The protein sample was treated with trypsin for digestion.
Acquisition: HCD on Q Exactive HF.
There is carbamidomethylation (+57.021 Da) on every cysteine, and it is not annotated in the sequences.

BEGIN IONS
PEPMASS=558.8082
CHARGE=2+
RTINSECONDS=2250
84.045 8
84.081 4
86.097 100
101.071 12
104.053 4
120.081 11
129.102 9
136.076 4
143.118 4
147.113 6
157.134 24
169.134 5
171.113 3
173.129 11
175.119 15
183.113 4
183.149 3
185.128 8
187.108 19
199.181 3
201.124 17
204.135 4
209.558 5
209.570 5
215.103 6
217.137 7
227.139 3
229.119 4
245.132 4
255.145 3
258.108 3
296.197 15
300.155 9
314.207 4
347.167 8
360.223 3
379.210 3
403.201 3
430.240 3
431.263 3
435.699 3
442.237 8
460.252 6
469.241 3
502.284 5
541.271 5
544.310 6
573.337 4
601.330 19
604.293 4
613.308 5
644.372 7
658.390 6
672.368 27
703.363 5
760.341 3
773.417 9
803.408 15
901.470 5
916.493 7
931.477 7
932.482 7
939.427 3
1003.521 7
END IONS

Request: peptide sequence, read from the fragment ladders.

The precursor appears at m/z 558.8082 with charge 2+; its neutral mass is 1115.602 Da.

y ions read from the C-terminal end; the starting point is water plus a proton (19.018):
y1 147.113: +128.095 = K
y2 204.135: +57.022 = G
y(n) 360.223: +156.088 = a gap that could be R, or G + V
y(n) 544.310: +184.087 = a gap that could be P + S
y(n) 601.330: +57.020 = G
y(n) 672.368: +71.038 = A
y(n) 803.408: +131.040 = M
y(n) 916.493: +113.085 = L/I
y(n) 1003.521: +87.028 = S
Interval from the last y ion to the full peptide (MH+): 113.09 = L/I

b ions: N-terminus first, starting mass one proton (1.007):
b2 201.124: +200.117 = a gap that could be L/I + S, or T + V
b3 314.207: +113.083 = L/I

Reading, N- to C-terminus: LSLMAG<gap 184.087><gap 156.088>GK (unresolved stretches are given as masses). Leu and Ile weigh the same, so both are written L.

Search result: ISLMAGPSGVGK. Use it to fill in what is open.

184.087 Da is PS, whose residues add up to 184.085.
156.088 Da is GV, whose residues add up to 156.090.
Calculated mass 1115.601 Da; observed 1115.602 Da.

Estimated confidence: very strong
Peak labels: 84.081 -> Imm-K-NH3 | 86.097 -> Imm-L/I | 104.053 -> Imm-M | 129.102 -> y1-H2O | 147.113 -> y1 | 173.129 -> a2 | 183.113 -> b2-H2O | 187.108 -> y2-NH3 | 201.124 -> b2 | 204.135 -> y2 | 217.137 -> LM-CO internal | 245.132 -> LM internal | 296.197 -> b3-H2O | 314.207 -> b3 | 360.223 -> y4 | 403.201 -> SLMA internal | 544.310 -> y6 | 601.330 -> y7 | 672.368 -> y8 | 803.408 -> y9 | 916.493 -> y10 | 1003.521 -> y11
Apparently also in the isolation window: AIDLVDEAAAK, 2+, precursor 558.30. Ions: 185.128 -> b2 | 300.155 -> b3 | 604.293 -> y6 | 703.363 -> y7 | 931.477 -> y9